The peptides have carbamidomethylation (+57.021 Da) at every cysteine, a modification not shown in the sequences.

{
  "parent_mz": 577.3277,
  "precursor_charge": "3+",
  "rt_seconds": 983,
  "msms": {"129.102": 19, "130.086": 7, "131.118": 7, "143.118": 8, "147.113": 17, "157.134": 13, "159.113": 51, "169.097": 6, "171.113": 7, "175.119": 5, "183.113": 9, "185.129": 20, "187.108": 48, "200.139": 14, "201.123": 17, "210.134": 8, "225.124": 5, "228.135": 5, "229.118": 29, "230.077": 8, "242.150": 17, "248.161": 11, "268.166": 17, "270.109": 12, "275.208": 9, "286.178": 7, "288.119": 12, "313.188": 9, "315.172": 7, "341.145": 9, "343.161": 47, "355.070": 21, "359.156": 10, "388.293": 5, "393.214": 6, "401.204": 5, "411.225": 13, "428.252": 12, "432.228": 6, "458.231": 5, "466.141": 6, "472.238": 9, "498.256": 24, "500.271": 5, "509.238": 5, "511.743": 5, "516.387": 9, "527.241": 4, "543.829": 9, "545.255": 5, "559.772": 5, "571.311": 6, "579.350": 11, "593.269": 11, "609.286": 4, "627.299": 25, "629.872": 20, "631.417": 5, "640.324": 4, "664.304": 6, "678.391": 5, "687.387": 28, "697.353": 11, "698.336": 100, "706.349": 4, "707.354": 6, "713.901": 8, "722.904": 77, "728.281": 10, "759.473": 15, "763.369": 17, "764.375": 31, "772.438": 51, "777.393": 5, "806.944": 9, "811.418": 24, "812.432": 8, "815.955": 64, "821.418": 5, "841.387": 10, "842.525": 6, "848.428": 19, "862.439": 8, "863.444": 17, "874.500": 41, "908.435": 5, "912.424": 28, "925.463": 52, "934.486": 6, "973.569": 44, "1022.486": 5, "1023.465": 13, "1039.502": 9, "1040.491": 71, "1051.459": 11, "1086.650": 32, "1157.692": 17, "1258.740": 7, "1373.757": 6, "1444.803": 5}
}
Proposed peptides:
1) VSVADTALVDQDKLKK, 99%
Chemical formula: C75H132N20O26
Theoretical neutral mass: 1728.9622 Da
Error: -0.5 ppm
Cleavages seen: 15 of 15
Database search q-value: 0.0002
From protein: PTS system glucose-specific EIICB component (VC_2013, Q9KQI5)
Precursor neutral mass: 1728.961 Da
Order not fixed by the main ion series: none
What each peak is:
- y13++, 722.904
- y15++, 815.955
- y14++, 772.438
- a2, 159.113
- b2, 187.108
- int VDQ, 343.161
- y8, 973.569
- y7, 874.500
- y9, 1086.650
- y12++, 687.387
- y11++, 629.872
- y1-H2O, 129.102
- y10, 1157.692
- b3-H2O, 268.166
- y1, 147.113
- y6, 759.473
- int ADT, 288.119
- int ADT-H2O, 270.109
- y10++, 579.350
- int ADTA, 359.156
- y9++, 543.829
- y4, 516.387
- b5, 472.238
- y15-H2O++, 806.944
- y2, 275.208
- y13-H2O++, 713.901
- b3, 286.178
- y1-NH3, 130.086
- y11, 1258.740
- y12, 1373.757
- b2-H2O, 169.097
- int DTAL, 401.204
- y5, 631.417
- y13, 1444.803
- y3, 388.293

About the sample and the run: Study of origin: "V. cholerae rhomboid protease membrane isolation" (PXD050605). The sample was sourced from Vibrio cholerae O1 biovar El Tor str. N16961. Conditions of this sample: strain: N16961; material: membrane fraction; fraction: gel band 10. The protein sample was treated with trypsin for digestion. The mass spectrometer used for acquisition was Orbitrap Fusion Lumos.